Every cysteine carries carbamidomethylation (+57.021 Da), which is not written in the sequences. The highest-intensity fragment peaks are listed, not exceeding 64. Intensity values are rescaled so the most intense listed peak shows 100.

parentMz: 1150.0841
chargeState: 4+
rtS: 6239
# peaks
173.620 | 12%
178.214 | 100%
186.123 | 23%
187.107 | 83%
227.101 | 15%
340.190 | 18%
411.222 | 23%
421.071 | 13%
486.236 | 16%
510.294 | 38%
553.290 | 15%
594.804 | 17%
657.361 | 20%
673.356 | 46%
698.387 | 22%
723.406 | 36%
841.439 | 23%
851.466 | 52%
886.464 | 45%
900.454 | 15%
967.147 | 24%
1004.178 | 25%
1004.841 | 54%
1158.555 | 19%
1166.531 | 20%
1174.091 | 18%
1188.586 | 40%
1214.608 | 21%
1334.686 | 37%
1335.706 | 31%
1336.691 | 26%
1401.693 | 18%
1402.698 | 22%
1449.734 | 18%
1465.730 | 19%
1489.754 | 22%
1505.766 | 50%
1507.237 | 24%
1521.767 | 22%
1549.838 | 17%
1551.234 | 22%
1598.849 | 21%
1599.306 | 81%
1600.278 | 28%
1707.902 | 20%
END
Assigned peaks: a2 = 186.12, y2 = 187.11, internal PEIA = 411.22, internal PPQY = 486.24, internal PEIAV = 510.29, b5 = 553.29, y6 = 657.36, internal PEIAVY = 673.36, internal PPQYVL = 698.39, b7 = 723.41, y8 = 851.47, b8 = 886.46, y12 = 1334.69, b13 = 1401.69, b13 M+1 = 1402.70, y13 = 1465.73, y14 = 1707.90
Top hit: NVPEIAVYPAFEAPPQYVLPTYEMAVK(gg)MPEKEPPPPYLPA
Estimated confidence: highly likely
Next best: none
Calculated mass: 4596.3001 Da
Explained intensity: 40%
Backbone bonds with an ion: 10 of 39
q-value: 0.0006
From protein: Lysosomal-associated transmembrane protein 4A (LAPTM4A, Q15012)
Position in protein: 194-233
Species: Homo sapiens
Neutral mass: 4596.307 Da

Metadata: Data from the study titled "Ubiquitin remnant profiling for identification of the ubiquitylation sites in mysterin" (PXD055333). The specimen is from Homo sapiens. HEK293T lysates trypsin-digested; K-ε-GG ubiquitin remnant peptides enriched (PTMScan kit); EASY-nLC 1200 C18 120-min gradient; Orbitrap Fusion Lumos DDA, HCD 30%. Digestion enzyme: trypsin. Fragmentation was carried out by HCD, with Orbitrap Fusion Lumos as the instrument.